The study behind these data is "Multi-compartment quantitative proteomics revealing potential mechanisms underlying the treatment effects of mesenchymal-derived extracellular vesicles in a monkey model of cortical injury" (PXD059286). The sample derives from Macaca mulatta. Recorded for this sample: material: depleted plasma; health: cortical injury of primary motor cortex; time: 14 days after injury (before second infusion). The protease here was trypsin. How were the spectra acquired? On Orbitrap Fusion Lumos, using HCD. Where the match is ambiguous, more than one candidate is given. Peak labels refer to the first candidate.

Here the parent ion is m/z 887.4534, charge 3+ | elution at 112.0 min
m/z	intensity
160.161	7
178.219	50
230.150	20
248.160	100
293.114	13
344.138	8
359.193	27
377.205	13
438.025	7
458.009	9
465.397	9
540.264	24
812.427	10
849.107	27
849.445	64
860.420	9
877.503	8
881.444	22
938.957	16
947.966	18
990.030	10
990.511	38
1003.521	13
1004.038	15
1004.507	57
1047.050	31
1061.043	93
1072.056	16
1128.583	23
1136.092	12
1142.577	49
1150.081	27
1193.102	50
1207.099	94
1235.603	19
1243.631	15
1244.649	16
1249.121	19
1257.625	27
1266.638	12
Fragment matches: 248.160 (y2 +TK), 377.205 (y3 +E), 540.264 (y4 +Y), 1244.649 (y20++), 849.107 (y21+++ +G), 947.966 (b16++), 1004.507 (b17++ +L), 1061.043 (b18++ +I), 1142.577 (b19++ +Y), 1207.099 (b20++ +E), 1257.625 (b21++ +T), 230.150 (y2-H2O), 359.193 (y3-H2O), 1072.056 (y17-NH3++), 1128.583 (y18-NH3++), 860.420 (b14-NH3++), 938.957 (b16-H2O++), 1249.121 (b21-NH3++), 881.444 (parent-H2O+++), 293.114 (internal-YE), 849.445 (y21+++ isotope)
Candidate sequences:
- DGNTLTYYRRPWNVASLIYETK (good)
Modified residues: none
Formula: C121H182N32O36
Calculated mass: 2659.3395 Da
Precursor error: -0.4 ppm
Cleavages seen: 8 of 21
Observed mass: 2659.338 Da
Residues whose order the peaks leave open: N3-S16